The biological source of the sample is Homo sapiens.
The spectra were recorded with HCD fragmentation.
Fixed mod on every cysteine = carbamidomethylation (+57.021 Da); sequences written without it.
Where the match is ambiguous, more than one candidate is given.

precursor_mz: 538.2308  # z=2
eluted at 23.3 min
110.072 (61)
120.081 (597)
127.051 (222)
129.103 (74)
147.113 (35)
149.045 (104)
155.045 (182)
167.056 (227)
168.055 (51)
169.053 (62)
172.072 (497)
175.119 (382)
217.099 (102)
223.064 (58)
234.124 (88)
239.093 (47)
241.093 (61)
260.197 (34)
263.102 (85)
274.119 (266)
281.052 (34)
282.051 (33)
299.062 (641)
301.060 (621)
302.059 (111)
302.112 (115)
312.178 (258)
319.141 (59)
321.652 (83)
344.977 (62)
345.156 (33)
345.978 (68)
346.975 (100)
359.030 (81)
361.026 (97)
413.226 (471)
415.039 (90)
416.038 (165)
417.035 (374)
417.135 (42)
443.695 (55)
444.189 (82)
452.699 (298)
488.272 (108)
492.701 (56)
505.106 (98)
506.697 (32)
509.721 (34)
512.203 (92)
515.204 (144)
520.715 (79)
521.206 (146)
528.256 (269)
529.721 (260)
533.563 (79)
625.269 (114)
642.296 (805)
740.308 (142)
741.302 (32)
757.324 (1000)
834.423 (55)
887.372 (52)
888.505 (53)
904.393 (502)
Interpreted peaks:
- 175.12: y1
- 312.18: y2
- 413.23: y3
- 528.26: y4
- 642.30: y5
- 321.65: y5++
- 757.32: y6
- 904.39: y7
- 452.70: y7++
- 509.72: y8++
- 172.07: b2
- 319.14: b3
- 625.27: y5-NH3
- 887.37: y7-NH3
- 443.70: y7-H2O++
- 444.19: y7-NH3++
- 155.05: b2-NH3
- 302.11: b3-NH3
- 529.72: precursor-NH3++
- 263.10: internal-FD
- 110.07: imm H
- 120.08: imm F
Top hit: GNFDNDTHR
Assignment confidence: 0.99
Modifications: none | Formula: C43H62N16O17 | Precursor error: -0.8 ppm | Matched intensity: 55% | From protein: EGF-like repeat and discoidin I-like domain-containing protein 3 (EDIL3, O43854) | Protein positions: 435-443 | Organism: Homo sapiens | Measured neutral mass: 1074.447 Da | Residues the ladder does not order: none